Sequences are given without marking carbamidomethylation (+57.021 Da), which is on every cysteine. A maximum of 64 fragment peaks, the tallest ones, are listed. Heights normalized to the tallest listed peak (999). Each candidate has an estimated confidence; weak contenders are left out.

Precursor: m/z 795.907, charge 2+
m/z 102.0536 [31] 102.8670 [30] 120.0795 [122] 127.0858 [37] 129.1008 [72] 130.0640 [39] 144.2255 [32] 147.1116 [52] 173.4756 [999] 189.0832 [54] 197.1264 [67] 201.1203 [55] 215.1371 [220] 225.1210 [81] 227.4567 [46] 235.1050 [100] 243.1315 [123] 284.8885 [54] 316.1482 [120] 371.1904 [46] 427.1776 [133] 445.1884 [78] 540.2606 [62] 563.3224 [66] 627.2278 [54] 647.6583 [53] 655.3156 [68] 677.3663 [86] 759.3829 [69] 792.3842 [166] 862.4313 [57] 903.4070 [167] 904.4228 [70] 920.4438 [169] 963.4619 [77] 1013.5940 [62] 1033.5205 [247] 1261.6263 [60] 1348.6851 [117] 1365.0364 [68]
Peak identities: y(1) +K at 147.1116, y(6) at 677.3663, y(7) +D at 792.3842, y(8) +Q at 920.4438, y(9) +L at 1033.5205, y(11) +DL at 1261.6263, y(12) +S at 1348.6851, b(2) +EL at 243.1315, b(4) +SD at 445.1884, y(1)-H2O at 129.1008, y(8)-NH3 at 903.4070, b(2)-H2O at 225.1210, b(4)-H2O at 427.1776, b(5)-H2O at 540.2606, a(1) at 102.0536, a(2) at 215.1371, internal-LS at 201.1203, internal-LSD at 316.1482
Call: ELSDLLQDGLCSLK
Confidence: 0.99
Lower-ranked matches: n/a
PTMs: only the fixed ones | Molecular formula: C67H115N17O25S | Share of listed intensity explained: 47% | Bonds covered: 8 of 13 | Protein match: Ribonuclease inhibitor (H4Q32_027275, A0ABQ8LJH9) | Residues: 193-206 | Species: Labeo rohita | Measured neutral mass: 1589.799 Da

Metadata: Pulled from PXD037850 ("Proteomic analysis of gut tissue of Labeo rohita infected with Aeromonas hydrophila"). Sample: Labeo rohita. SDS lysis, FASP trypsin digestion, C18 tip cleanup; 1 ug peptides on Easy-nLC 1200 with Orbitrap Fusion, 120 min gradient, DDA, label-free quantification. Recorded for this sample: material: intestine tissue; treatment: vehicle (PBS injection); time: 48 hours post infection. Cleavage enzyme: trypsin. Instrument and fragmentation method: Orbitrap Fusion, HCD.